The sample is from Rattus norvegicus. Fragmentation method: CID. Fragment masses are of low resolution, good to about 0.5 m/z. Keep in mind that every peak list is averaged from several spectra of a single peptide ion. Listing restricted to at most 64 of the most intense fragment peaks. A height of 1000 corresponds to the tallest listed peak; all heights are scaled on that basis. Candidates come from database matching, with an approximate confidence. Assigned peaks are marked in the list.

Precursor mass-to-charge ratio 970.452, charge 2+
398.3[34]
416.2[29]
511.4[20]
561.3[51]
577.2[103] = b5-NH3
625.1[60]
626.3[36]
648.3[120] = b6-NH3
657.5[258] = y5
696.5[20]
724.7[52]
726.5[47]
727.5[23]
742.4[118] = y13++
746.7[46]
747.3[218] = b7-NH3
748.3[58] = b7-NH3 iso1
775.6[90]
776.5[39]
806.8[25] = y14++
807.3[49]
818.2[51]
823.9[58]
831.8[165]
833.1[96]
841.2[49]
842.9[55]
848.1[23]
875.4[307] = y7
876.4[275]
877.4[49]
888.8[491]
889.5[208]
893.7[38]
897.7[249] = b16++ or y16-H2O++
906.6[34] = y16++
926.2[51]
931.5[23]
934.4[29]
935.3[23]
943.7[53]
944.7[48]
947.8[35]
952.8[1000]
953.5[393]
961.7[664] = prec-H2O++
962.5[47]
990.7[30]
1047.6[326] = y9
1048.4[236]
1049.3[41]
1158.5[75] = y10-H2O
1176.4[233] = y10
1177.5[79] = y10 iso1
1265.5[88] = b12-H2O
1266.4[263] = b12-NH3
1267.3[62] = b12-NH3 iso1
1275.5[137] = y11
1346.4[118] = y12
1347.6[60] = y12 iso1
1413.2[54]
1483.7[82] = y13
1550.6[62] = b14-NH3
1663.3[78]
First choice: QQAEHAVEGDCDFHILK - 0.99
Modified residues: none
Formula: C83H126N24O28S
Monoisotopic mass: 1938.8894 Da
Matched intensity: 47%
Protein match: Alpha-2-HS-glycoprotein (Ahsg, P24090)
Protein positions: 104-120
Order not fixed by the main ion series: Q2-A3, G9-D10, C11-D12, F13-K17